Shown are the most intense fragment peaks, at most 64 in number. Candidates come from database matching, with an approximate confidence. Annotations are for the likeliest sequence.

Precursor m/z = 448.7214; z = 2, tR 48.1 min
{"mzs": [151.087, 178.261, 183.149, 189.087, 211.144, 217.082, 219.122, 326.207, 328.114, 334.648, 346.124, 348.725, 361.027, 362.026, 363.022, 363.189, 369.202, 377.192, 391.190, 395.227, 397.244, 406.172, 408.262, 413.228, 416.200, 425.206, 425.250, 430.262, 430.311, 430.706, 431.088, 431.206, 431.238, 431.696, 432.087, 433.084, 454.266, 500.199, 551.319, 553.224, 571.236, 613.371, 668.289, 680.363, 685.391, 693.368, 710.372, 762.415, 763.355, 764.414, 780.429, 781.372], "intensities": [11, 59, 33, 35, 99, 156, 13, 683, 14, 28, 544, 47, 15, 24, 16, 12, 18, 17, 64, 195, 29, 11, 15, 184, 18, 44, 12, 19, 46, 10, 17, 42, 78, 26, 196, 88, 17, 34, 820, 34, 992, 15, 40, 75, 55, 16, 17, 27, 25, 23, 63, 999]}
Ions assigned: 326.207 (y3 +PLP); 397.244 (y4 +A); 454.266 (y5 +G); 551.319 (y6 +P); 680.363 (y7 +E); 217.082 (b2 +SE); 346.124 (b3 +E); 500.199 (b5 +PG); 571.236 (b6 +A); 668.289 (b7 +P); 781.372 (b8 +L); 211.144 (y2-H2O); 328.114 (b3-H2O); 553.224 (b6-H2O); 763.355 (b8-H2O); 189.087 (a2)
Suggested sequence: SEEPGAPLP
Confidence: 99%
Share of listed intensity explained: 74%
Bonds covered: 7 of 8
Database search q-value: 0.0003
Protein match: Smoothelin (SMTN, P53814)
Taxon: Homo sapiens
Precursor neutral mass: 895.428 Da

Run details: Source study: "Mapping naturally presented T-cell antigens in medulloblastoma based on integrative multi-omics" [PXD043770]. Sample source (organism): Homo sapiens. Conditions of this sample: material: brain tumor tissue; clinical group: medulloblastoma; extract: HLA class I immunoprecipitation (W6/32). The samples were not digested with a protease. Peptides were fragmented with CID and the spectra were recorded on Orbitrap Fusion Lumos.